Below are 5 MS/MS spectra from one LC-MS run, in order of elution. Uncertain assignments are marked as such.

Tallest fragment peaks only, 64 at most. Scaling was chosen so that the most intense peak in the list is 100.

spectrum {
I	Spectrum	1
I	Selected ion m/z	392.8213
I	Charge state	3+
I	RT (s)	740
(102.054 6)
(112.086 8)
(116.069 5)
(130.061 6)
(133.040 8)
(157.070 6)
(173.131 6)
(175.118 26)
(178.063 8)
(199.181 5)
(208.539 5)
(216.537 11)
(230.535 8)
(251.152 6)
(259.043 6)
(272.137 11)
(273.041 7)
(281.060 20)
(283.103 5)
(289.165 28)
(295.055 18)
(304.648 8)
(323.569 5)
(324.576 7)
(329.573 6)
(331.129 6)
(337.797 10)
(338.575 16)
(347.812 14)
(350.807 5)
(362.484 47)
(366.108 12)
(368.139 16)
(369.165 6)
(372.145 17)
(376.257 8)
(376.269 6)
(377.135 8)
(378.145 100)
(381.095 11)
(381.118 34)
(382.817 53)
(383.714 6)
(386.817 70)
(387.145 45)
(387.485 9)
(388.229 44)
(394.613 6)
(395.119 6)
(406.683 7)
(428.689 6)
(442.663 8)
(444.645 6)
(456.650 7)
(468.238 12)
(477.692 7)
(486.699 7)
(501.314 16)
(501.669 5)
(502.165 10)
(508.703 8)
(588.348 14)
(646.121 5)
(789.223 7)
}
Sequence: C[Carbamidomethyl]C[Carbamidomethyl]TESLVNR + a calcium ion in place of two protons (+37.947 Da) (site open) (0.90)
Peak annotations:
ion	m/z
y1	175.118
y2	289.165
y3	388.229
y4	501.314
y5	588.348
y7++	428.689
y8++	508.703
b6	789.223
y2-NH3	272.137
y6-H2O++	369.165
a1	133.040
precursor-H2O+++	386.817
precursor-NH3+++	387.145
imm R-NH3	112.086

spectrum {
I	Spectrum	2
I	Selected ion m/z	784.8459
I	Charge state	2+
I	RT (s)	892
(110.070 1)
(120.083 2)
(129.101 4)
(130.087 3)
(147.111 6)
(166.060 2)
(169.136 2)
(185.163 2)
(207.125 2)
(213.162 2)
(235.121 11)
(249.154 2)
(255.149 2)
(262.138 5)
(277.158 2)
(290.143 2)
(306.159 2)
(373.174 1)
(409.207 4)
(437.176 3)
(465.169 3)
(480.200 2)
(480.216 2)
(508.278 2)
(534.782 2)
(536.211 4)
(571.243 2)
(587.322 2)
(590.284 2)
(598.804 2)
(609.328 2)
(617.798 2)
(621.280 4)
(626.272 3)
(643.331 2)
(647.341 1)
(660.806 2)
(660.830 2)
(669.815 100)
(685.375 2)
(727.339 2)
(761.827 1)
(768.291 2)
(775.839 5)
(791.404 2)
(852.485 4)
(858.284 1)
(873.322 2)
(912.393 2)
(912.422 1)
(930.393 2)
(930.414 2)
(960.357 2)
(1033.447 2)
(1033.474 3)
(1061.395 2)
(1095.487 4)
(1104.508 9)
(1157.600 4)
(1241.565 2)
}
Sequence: DDPHAC[Propionamide]YSTVFDK (0.75)
Peak annotations:
ion	m/z
y1	147.111
y2	262.138
y3	409.207
y4	508.278
y5	609.328
y8	1033.474
y9	1104.508
y10	1241.565
y10++	621.280
y11++	669.815
y12++	727.339
b4	465.169
b5	536.211
b7	873.322
b8	960.357
b9	1061.395
y1-H2O	129.101
y1-NH3	130.087
y11-H2O++	660.806
a4	437.176
precursor-H2O++	775.839
int. PH-CO	207.125
int. PH	235.121
int. PHA	306.159
int. PHAC[Propionamide]	480.200
imm H	110.070
imm F	120.083

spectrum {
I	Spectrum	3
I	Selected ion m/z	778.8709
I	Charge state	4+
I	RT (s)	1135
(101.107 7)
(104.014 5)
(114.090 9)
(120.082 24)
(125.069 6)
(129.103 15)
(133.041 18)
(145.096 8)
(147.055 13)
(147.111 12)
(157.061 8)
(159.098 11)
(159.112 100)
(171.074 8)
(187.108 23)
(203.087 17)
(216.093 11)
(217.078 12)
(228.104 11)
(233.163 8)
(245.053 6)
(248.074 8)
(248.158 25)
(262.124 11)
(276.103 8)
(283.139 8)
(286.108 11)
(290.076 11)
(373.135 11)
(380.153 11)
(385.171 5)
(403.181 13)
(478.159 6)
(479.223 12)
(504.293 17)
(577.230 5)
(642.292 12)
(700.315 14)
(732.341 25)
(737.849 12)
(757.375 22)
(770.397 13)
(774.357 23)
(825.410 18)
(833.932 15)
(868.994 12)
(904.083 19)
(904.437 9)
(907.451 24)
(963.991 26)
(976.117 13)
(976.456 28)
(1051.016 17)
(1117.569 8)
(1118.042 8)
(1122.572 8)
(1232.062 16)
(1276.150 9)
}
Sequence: SVTDC[Propionamide]TSNFC[Carbamidomethyl]LFQSNSKDLLFRDDTK (0.40)
Peak annotations:
ion	m/z
y1	147.111
y2	248.158
y9	1122.572
y14++	833.932
y15++	907.451
y16++	963.991
y18++	1117.569
y22+++	904.083
y24+++	976.117
b2	187.108
b4	403.181
b5	577.230
y1-H2O	129.103
y14-NH3++	825.410
b4-H2O	385.171
a2	159.112
precursor-H2O++++	774.357
int. C[Propionamide]T	276.103
int. DC[Propionamide]	290.076
int. DC[Propionamide]TS	478.159
imm K	101.107
imm F	120.082
imm C(cam)	133.041
y24+++ M+1	976.456

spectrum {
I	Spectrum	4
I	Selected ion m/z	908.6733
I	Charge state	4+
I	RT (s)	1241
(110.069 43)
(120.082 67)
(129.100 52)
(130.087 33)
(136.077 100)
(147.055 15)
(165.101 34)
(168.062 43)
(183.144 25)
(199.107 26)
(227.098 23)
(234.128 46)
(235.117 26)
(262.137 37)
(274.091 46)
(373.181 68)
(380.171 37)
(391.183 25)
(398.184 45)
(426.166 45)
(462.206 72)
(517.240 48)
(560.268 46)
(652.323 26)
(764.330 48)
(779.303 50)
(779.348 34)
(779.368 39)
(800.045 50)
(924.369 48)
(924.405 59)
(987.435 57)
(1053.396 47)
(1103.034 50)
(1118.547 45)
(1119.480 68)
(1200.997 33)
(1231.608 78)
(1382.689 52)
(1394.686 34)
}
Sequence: HPYFYAPELLYYANKYNGVFQEC[Carbamidomethyl]C[Propionamide]QAEDK (0.40)
Peak annotations:
ion	m/z
y2	262.137
y3	391.183
y6	764.330
y7	924.369
y8	1053.396
y18++	1119.480
y19++	1200.997
b2	235.117
b3	398.184
b6	779.348
b9	1118.547
b10	1231.608
b11	1394.686
b12++	779.368
b18++	1103.034
y1-H2O	129.100
y1-NH3	130.087
b3-H2O	380.171
b8-H2O	987.435
imm H	110.069
imm F	120.082
imm Y	136.077

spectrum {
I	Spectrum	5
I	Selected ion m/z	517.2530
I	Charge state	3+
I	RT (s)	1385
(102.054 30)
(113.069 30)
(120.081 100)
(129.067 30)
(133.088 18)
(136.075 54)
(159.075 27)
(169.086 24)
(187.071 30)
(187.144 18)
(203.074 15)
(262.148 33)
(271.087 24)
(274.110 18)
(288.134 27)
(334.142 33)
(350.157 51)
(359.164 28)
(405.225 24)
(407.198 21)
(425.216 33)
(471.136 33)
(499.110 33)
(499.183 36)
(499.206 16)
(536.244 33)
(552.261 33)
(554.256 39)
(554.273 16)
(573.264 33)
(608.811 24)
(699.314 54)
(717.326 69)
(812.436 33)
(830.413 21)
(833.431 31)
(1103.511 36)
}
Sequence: DAFLGS[Dehydrated]FLYEYSR (0.85)
Calculated monoisotopic mass: 1548.7249 Da
Intensity explained: 67%
Cleavages seen: 9 of 12
Stretches of unproven order: D1-A2, G5-S6, S12-R13
Peak annotations:
ion	m/z
y2	262.148
y3	425.216
y4	554.256
y5	717.326
y5++	359.164
y6	830.413
y9	1103.511
y9++	552.261
y10++	608.811
b2	187.071
b3	334.142
b6	573.264
b8	833.431
y3-H2O	407.198
y4-H2O	536.244
y5-H2O	699.314
y5-H2O++	350.157
a2	159.075
imm E	102.054
imm F	120.081
imm Y	136.075

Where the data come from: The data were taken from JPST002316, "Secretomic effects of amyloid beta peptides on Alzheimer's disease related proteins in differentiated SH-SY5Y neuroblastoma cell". The origin of the sample is Homo sapiens. Digestion protease: trypsin. Fragmentation = HCD.